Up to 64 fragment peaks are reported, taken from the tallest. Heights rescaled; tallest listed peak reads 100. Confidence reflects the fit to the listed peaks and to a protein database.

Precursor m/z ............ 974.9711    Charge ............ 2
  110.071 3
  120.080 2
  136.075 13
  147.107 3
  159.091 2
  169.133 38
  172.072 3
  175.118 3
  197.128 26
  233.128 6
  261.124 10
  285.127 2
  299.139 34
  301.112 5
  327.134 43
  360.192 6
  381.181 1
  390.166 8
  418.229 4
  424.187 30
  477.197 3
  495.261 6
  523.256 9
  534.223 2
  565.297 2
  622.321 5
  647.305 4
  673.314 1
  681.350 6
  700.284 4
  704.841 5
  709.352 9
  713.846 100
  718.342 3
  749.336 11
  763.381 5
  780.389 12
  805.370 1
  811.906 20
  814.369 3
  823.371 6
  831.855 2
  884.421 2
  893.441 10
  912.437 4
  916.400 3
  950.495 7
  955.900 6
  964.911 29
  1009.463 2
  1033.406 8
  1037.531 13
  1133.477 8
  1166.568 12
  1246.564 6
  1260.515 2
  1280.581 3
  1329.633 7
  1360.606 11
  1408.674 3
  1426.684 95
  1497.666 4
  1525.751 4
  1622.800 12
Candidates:
1. YYPVPYESGIASGFGVDK (confidence 99%)
PTMs: none; Molecular formula: C92H129N19O28; Calculated mass: 1947.9254 Da; Error: +1.1 ppm; Observed mass: 1947.928 Da; Stretches of unproven order: G9-I10, G15-K18
Marked peaks: 418.229 -> y4; 565.297 -> y5; 622.321 -> y6; 709.352 -> y7; 780.389 -> y8; 950.495 -> y10; 1037.531 -> y11; 1166.568 -> y12; 1329.633 -> y13; 1426.684 -> y14; 713.846 -> y14 2+; 1525.751 -> y15; 763.381 -> y15 2+; 1622.800 -> y16; 811.906 -> y16 2+; 893.441 -> y17 2+; 327.134 -> b2; 424.187 -> b3; 523.256 -> b4; 1408.674 -> y14-H2O; 704.841 -> y14-H2O 2+; 299.139 -> a2; 495.261 -> a4; 169.133 -> internal-PV-CO; 197.128 -> internal-PV; 233.128 -> internal-YP-CO; 261.124 -> internal-YP; 360.192 -> internal-YPV; 390.166 -> internal-PYE; 477.197 -> internal-PYES; 534.223 -> internal-PYESG; 647.305 -> internal-PYESGI; 673.314 -> internal-PVPYES; 120.080 -> F immonium; 136.075 -> Y immonium

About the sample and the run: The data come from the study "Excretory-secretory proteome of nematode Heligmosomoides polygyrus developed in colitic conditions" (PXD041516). The sample was sourced from Heligmosomoides polygyrus bakeri. Sample conditions: material: excretory-secretory products; time: L4 stage (6 days post infection). Proteolysis was carried out with trypsin. For these measurements the instrument was LTQ Orbitrap Elite.